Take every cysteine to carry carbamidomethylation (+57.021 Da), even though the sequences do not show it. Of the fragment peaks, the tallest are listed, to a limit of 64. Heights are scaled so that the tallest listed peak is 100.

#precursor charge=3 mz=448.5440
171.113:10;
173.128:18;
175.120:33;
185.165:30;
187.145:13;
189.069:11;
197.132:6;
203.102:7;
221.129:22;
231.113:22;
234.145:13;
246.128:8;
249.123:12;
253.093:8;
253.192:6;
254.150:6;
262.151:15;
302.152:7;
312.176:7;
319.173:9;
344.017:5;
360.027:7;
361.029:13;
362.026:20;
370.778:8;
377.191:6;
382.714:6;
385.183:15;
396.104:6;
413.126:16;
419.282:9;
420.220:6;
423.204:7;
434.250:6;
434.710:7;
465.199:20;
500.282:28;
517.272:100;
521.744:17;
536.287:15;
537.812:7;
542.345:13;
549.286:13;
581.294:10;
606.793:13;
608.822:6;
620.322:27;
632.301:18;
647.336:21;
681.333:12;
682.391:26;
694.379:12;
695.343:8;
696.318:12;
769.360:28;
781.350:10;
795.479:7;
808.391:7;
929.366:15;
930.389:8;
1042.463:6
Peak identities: 517.27 (y5) | 175.12 (y1) | 769.36 (y7) | 465.20 (y8^2+) | 632.30 (y6) | 521.74 (y9^2+) | 413.13 (internal CHD) | 262.15 (y2) | 385.18 (y7^2+) | 606.79 (y11^2+) | 189.07 (b2) | 319.17 (y3) | 302.15 (b3) | 420.22 (y4) | 1042.46 (y9)
Proposed peptide: MGLLCHDPTGSR (99%)
Modifications: only the fixed ones
Elemental formula: C54H90N18O18S2
Theoretical neutral mass: 1342.6122 Da
Error: -1.5 ppm
Matched intensity: 36%
Bonds covered: 11 of 11
Precursor neutral mass: 1342.610 Da

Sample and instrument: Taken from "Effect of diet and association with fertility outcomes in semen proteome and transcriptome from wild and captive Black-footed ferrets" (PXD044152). Source organism: Mustela nigripes. Peptides were produced with trypsin as the protease.